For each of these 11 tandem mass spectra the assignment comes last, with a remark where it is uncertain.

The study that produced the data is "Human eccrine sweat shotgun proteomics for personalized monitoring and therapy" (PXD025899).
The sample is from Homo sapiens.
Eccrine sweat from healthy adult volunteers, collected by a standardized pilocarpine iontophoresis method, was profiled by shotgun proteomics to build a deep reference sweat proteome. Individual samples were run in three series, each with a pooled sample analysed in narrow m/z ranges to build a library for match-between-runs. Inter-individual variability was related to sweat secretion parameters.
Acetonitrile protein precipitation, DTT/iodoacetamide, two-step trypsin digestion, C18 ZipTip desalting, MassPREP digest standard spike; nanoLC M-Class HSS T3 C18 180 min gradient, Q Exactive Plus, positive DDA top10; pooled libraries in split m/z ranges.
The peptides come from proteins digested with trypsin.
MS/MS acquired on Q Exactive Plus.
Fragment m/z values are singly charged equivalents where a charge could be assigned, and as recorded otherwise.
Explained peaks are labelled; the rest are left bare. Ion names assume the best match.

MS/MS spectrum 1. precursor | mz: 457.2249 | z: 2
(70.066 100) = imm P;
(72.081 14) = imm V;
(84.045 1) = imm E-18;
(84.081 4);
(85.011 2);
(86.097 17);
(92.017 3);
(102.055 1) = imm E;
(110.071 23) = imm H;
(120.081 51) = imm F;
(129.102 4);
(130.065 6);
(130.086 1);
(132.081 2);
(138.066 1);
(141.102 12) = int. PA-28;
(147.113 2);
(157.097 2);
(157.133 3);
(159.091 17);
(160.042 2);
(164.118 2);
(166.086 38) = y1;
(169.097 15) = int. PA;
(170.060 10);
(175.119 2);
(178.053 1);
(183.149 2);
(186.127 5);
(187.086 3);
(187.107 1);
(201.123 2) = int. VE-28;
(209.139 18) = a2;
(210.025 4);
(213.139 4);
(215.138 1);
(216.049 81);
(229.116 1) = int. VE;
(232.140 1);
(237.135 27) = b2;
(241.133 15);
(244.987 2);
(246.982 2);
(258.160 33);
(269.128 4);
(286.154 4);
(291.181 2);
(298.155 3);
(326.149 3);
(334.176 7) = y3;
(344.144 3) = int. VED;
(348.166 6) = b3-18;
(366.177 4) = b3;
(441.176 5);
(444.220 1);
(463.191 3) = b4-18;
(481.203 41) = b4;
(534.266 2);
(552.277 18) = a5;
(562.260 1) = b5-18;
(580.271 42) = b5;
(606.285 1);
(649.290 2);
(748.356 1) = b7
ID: HVEDVPAF (prob. 95%)
Molecular formula: C42H60N10O13

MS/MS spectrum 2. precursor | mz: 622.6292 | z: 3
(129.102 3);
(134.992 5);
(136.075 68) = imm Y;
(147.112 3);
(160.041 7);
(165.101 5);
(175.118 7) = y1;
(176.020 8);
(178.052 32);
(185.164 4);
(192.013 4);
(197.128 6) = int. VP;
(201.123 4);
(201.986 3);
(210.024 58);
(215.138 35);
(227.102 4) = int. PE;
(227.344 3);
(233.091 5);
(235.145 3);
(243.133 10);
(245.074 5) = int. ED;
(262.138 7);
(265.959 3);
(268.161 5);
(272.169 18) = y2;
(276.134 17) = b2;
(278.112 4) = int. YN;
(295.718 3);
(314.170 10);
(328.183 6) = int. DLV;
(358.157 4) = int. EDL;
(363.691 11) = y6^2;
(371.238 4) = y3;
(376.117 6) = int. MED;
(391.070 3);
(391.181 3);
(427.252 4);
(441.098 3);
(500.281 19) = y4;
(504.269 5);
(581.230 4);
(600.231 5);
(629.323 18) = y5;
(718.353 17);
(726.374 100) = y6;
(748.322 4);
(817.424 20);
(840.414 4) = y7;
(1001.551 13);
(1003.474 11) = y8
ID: FQMEDLVYNPEQ[Deamidated]VPR (prob. 99%)
Molecular formula: C83H124N20O27S

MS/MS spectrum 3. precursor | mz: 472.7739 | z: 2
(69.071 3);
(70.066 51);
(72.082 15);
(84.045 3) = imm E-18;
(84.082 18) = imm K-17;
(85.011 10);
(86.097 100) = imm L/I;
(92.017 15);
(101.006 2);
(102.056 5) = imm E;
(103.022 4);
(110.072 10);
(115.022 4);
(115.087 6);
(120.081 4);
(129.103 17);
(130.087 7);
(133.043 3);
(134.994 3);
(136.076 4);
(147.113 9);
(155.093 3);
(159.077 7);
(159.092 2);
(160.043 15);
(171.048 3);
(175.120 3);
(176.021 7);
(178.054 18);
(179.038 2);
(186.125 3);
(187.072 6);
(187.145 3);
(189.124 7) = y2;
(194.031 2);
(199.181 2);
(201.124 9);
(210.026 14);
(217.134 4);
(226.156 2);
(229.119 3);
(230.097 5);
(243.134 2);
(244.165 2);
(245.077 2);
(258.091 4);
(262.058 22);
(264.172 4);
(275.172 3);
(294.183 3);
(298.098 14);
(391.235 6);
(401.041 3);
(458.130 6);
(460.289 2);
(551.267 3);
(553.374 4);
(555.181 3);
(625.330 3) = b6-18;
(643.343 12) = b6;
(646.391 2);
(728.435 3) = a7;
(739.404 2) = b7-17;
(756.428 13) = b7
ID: KQSLGELIG (prob. 25%)

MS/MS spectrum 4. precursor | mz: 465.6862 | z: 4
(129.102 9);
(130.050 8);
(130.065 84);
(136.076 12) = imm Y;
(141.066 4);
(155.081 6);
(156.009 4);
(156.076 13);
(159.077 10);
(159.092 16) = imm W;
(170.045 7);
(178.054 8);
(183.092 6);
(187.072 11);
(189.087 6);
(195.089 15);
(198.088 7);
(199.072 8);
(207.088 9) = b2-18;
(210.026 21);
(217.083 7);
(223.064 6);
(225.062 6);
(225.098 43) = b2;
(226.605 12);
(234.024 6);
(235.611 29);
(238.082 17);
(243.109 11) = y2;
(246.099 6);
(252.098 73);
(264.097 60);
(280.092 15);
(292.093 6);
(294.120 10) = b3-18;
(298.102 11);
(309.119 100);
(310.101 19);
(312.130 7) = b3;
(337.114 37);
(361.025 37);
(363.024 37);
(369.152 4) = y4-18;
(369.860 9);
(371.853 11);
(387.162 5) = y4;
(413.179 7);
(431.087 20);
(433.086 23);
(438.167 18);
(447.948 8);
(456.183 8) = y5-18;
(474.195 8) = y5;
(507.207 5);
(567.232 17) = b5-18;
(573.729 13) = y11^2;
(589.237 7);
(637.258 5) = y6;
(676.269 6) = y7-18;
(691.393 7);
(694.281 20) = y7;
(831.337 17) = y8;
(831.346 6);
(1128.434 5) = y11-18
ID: HSSWSEGEEHGYSSGHS (prob. 99%)
Molecular formula: C77H102N24O31

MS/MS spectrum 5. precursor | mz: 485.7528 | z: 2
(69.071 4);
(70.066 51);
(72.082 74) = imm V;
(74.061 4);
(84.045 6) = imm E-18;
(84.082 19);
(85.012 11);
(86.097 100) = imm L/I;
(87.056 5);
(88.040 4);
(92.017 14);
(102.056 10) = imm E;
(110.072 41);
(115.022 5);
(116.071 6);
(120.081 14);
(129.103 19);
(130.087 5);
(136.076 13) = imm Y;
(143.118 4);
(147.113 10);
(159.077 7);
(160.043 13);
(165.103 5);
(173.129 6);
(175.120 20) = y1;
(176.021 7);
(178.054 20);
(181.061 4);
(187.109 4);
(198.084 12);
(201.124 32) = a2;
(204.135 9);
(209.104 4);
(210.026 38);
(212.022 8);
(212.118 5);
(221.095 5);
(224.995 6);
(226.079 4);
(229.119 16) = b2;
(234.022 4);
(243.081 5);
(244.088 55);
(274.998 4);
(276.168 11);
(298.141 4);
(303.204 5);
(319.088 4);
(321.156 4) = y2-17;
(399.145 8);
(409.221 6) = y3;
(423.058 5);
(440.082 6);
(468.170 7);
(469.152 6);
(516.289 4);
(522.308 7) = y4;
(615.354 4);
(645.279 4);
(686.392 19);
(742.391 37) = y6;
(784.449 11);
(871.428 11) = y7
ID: VEGYIAYR (prob. 70%)

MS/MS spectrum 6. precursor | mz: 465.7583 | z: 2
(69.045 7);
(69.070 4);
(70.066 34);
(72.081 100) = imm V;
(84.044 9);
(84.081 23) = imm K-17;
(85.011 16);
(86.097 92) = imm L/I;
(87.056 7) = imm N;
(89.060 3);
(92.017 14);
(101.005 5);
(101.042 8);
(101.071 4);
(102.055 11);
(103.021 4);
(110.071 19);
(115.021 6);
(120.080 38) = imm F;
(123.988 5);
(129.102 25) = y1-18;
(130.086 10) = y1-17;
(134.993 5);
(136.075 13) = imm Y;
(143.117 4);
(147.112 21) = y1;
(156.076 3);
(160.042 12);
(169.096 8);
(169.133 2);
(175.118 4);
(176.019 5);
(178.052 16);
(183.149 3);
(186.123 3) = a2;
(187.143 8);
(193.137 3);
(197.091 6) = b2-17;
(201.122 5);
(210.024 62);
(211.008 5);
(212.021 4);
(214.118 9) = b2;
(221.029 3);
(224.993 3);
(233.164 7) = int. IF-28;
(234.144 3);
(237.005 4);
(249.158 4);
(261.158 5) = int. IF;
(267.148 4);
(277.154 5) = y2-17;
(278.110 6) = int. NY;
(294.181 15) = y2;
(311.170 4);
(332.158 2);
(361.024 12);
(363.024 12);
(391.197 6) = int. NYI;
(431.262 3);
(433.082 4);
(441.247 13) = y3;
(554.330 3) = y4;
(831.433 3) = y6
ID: VNYIFFK (prob. 95%)
Molecular formula: C48H67N9O10

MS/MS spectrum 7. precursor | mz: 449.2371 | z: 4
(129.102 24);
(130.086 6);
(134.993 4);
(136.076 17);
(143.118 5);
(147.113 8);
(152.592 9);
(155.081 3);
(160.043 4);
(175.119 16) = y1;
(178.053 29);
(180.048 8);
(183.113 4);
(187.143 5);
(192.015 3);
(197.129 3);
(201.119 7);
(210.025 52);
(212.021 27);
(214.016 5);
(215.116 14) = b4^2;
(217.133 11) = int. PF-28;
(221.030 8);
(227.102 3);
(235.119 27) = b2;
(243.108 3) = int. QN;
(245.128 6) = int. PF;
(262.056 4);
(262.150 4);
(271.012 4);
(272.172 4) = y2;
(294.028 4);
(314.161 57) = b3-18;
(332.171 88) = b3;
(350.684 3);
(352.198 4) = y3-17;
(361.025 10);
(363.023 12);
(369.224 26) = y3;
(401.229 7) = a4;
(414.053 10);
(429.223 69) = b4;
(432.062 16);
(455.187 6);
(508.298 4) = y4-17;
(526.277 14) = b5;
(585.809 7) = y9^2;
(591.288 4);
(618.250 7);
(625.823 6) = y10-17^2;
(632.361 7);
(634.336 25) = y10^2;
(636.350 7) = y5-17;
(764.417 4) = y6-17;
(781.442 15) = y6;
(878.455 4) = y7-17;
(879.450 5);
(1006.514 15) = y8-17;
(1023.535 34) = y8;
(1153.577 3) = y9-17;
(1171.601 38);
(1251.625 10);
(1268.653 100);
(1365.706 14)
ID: HPPPPPFQNQQRPPR as its M+1 isotope (prob. 85%)
Molecular formula: C81H121N27O20

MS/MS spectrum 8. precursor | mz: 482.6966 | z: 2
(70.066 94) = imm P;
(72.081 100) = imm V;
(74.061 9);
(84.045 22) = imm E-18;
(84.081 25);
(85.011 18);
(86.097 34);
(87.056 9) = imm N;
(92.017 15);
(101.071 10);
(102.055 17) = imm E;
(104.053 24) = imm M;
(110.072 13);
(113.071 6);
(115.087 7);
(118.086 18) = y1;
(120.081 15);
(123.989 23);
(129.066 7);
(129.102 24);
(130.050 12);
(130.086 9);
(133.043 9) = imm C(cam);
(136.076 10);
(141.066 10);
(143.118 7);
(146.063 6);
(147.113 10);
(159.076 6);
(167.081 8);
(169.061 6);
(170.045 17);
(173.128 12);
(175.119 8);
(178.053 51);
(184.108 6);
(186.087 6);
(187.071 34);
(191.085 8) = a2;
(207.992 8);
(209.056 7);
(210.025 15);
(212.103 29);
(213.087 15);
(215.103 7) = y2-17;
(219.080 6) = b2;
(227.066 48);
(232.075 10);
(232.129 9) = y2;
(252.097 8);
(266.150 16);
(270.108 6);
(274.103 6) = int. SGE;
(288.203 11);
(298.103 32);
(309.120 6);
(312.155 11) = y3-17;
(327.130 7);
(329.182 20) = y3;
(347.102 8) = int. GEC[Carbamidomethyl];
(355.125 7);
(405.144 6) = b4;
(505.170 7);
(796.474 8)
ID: MSGEC[Carbamidomethyl]APNV (prob. 75%)

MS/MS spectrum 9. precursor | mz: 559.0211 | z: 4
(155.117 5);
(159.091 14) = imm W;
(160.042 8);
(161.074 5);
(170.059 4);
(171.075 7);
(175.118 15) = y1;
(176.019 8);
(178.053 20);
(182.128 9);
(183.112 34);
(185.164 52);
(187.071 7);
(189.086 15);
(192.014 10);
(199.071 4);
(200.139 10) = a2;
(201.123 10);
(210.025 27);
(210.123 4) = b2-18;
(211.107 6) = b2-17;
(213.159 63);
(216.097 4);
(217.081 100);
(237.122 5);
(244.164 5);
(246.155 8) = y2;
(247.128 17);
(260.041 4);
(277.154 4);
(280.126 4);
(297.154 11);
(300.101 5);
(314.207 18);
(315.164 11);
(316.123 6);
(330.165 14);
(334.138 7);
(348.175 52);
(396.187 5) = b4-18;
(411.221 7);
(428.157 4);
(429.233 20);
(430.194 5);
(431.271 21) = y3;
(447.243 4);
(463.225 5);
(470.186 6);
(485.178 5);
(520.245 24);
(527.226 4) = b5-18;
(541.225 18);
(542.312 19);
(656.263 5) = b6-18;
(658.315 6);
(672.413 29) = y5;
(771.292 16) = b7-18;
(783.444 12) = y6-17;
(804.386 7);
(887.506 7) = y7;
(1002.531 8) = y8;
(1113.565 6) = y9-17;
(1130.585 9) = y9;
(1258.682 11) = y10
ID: QVEGMEDWKQDSQLQK[Carbamidomethyl]AR (prob. 40%)

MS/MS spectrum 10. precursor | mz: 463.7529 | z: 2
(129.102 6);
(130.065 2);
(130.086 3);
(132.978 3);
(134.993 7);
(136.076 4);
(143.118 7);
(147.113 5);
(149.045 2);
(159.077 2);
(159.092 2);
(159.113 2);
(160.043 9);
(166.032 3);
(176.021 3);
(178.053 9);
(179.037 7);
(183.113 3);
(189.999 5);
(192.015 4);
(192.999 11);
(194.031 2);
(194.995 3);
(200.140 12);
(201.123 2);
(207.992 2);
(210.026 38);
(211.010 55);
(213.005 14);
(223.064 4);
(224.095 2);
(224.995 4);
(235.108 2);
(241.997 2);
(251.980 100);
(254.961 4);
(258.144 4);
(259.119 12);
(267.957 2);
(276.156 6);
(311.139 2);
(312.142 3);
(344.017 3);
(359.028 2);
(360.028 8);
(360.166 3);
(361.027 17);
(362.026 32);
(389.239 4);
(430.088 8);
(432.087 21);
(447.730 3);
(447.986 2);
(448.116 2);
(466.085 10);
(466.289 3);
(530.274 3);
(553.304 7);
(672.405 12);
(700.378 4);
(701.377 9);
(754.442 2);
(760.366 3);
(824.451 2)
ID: not identified

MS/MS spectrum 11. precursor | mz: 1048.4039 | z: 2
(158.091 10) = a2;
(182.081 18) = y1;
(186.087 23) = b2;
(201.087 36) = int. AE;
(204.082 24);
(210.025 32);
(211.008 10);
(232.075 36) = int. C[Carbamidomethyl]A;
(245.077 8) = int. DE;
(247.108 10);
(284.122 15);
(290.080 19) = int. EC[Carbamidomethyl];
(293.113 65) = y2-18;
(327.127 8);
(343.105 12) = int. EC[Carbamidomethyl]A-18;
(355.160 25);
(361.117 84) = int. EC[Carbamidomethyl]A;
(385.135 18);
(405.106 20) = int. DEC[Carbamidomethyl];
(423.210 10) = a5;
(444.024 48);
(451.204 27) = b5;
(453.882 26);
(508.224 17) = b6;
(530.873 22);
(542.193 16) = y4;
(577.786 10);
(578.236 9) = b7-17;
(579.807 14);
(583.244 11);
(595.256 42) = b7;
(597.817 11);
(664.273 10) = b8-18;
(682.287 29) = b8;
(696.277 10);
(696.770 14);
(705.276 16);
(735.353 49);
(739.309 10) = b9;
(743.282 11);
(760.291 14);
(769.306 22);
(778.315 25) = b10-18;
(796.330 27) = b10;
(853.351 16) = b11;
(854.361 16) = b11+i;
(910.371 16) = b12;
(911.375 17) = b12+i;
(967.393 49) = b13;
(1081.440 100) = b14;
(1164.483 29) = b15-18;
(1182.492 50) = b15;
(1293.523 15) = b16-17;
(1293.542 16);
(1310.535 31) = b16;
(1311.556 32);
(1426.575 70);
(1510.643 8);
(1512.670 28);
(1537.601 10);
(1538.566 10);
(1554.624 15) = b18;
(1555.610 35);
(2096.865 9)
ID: NAAGHGSSGGGGGNTQDEC[Carbamidomethyl]AEY (prob. 99%)
Molecular formula: C80H118N28O37S